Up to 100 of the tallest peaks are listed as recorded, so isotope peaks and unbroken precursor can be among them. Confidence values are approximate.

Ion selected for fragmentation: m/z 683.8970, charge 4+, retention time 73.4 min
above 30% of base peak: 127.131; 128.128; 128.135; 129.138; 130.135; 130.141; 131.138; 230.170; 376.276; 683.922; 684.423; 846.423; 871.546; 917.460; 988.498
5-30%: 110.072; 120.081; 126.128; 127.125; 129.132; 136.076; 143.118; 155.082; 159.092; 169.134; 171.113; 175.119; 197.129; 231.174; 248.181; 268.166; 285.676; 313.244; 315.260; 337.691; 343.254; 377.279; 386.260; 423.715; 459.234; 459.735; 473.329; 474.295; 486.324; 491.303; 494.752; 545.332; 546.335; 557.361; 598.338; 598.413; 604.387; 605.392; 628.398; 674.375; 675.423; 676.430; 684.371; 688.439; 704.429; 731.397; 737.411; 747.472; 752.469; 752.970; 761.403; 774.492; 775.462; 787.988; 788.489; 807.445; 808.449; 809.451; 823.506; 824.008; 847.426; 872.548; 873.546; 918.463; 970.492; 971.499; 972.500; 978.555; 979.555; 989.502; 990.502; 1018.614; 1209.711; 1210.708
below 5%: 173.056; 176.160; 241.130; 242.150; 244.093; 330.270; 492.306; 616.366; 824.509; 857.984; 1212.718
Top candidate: (tmt)-IMAEGDAAVAAQK(tmt)FPVALDK(tmt) (99%)
Matched intensity: 76% | Observed mass: 2731.559 Da | Residues whose order the peaks leave open: none
Interpreted peaks:
- 120.08: imm(F)
- 126.13: reporter ion
- 127.13: reporter ion
- 127.13: reporter ion
- 128.13: reporter ion
- 128.14: reporter ion
- 129.13: reporter ion
- 129.14: reporter ion
- 130.14: reporter ion
- 130.14: reporter ion
- 131.14: reporter ion
- 143.12: int(AV-CO)
- 169.13: int(PV-CO)
- 171.11: int(AV)
- 173.06: int(GD)
- 197.13: int(PV)
- 230.17: whole tag
- 231.17: whole tag M+1
- 242.15: int(AAV)
- 244.09: int(GDA)
- 268.17: int(PVA)
- 315.26: a(1)
- 343.25: b(1)
- 376.28: y(1)
- 377.28: y(1) M+1
- 474.30: b(2)
- 486.32: int(QK(tmt))
- 491.30: y(2)
- 492.31: y(2) M+1
- 545.33: b(3)
- 546.34: b(3) M+1
- 557.36: int(AQK(tmt))
- 598.34: y(19)^4
- 604.39: y(3)
- 605.39: y(3) M+1
- 628.40: int(AAQK(tmt))
- 674.38: b(4)
- 675.42: y(4)
- 676.43: y(4) M+1
- 688.44: y(8)^2
- 704.43: int(AQK(tmt)F)
- 731.40: b(5)
- 752.47: y(9)^2
- 752.97: y(9)^2 M+1
- 774.49: y(5)
- 787.99: y(10)^2
- 788.49: y(10)^2 M+1
- 823.51: y(11)^2
- 824.01: y(11)^2 M+1
- 824.51: y(11)^2 M+2
- 846.42: b(6)
- 847.43: b(6) M+1
- 857.98: b(13)^2
- 871.55: y(6)
- 872.55: y(6) M+1
- 873.55: y(6) M+2
- 917.46: b(7)
- 918.46: b(7) M+1
- 970.49: b(8)-H2O
- 988.50: b(8)
- 989.50: b(8) M+1
- 990.50: b(8) M+2
- 1018.61: y(7)

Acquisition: Derived from Synechococcus elongatus PCC 7942 = FACHB-805. Sample details: strain: PCC 7942. Proteins were subjected to digestion with trypsin. MS/MS acquired on Q Exactive HF.